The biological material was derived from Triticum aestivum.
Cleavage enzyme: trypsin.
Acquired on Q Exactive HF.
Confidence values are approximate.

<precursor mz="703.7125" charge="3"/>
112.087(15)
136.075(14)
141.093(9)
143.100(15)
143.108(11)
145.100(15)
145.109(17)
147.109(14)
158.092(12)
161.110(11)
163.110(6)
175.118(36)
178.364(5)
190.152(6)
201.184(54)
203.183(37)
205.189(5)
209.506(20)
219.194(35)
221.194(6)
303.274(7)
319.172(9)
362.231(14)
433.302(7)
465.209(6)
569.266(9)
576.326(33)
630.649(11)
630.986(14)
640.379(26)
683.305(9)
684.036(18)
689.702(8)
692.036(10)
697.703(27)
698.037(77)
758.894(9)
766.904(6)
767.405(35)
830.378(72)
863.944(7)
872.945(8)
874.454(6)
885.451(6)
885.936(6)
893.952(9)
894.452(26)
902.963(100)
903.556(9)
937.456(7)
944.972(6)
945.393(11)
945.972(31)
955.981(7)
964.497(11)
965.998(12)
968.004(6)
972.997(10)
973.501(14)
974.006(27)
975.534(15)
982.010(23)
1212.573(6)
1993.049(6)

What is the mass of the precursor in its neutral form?
Applying (m/z − 1.00728) × 3 yields 2108.116 Da.

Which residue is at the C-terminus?
Arginine (R).

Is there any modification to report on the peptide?
Yes, the peptide bears an iTRAQ 8-plex tag on the N-terminus and an iTRAQ 8-plex tag on K5.

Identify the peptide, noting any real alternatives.
(+304.21)-GVDRK(+304.21)DFNSYGSR, 99%

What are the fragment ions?
m/z 112.09: imm R-NH3
m/z 136.08: imm Y
m/z 158.09: y1-NH3
m/z 175.12: y1
m/z 319.17: y3
m/z 362.23: b1
m/z 433.30: a2
m/z 465.21: y4-NH3
m/z 569.27: y5
m/z 576.33: b3
m/z 640.38: b6^2
m/z 683.31: y6
m/z 697.70: precursor-H2O^3
m/z 698.04: precursor-NH3^3
m/z 758.89: y10-NH3^2
m/z 767.41: y10^2
m/z 830.38: y7
m/z 874.45: y12^2
m/z 945.39: y8
m/z 968.00: b12^2

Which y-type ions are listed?
y1, y3, y5, y6, y7, y8, y10 and y12.

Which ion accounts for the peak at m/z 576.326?
The ion b3 accounts for m/z 576.326: the first 3 residues (GVD), charge 1+.